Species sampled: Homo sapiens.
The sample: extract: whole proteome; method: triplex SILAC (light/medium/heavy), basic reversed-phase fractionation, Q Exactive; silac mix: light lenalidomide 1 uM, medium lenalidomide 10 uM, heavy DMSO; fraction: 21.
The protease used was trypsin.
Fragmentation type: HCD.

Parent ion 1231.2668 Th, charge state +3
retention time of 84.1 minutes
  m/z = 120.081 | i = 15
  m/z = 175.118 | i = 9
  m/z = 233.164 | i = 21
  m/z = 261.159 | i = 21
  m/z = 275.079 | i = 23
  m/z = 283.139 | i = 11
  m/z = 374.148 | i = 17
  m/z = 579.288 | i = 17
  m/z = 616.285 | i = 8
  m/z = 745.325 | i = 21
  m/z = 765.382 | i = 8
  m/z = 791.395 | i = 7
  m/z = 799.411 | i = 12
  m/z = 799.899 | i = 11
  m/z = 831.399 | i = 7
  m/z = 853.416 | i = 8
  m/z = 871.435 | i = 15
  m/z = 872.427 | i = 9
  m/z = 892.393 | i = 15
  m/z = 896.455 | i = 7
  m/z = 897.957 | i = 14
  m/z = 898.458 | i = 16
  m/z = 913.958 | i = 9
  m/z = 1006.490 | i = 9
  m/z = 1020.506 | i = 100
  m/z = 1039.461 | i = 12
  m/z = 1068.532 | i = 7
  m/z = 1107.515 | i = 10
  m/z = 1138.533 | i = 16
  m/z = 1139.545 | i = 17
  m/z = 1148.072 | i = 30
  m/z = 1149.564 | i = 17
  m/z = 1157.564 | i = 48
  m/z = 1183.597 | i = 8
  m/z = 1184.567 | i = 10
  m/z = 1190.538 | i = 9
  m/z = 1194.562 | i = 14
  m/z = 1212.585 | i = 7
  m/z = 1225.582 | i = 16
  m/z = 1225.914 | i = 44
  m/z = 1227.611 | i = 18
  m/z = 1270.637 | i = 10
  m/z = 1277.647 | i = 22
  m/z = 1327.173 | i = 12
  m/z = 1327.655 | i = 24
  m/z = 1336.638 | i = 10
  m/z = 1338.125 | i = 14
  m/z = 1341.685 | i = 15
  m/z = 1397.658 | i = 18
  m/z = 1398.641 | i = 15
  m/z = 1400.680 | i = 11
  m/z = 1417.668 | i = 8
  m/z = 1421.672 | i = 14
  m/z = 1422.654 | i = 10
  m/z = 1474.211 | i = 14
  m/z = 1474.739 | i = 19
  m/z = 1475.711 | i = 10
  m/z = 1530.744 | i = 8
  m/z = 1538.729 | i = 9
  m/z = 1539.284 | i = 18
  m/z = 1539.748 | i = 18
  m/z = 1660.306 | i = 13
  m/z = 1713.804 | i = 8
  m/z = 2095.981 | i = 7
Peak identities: 175.118: y1, 1020.506: y9, 1157.564: y10, 579.288: y10++, 1270.637: y11, 1341.685: y12, 799.411: y14++, 1148.072: y20++, 1183.597: y21++, 1277.647: y23++, 1327.173: y24++, 1400.680: y25++, 1474.211: y26++, 275.079: b2, 374.148: b3, 616.285: b5, 745.325: b6, 892.393: b7, 1039.461: b8, 1138.533: b9, 1397.658: b12, 1336.638: b23++, 1139.545: y10-H2O, 1327.655: b23-H2O++, 1225.582: parent-NH3+++, 120.081: Imm-F, 1225.914: parent-NH3+++ iso1
Sequence: NC[Carbamidomethyl]VNKEFFVTSAPWSVIDQQAIHPELNGATYR
How sure: probable
Modified residues: carbamidomethylation on C2; Formula: C165H247N45O50S; Theoretical neutral mass: 3690.7889 Da; Share of listed intensity explained: 57%; Protein's organism: Homo sapiens; Measured neutral mass: 3690.779 Da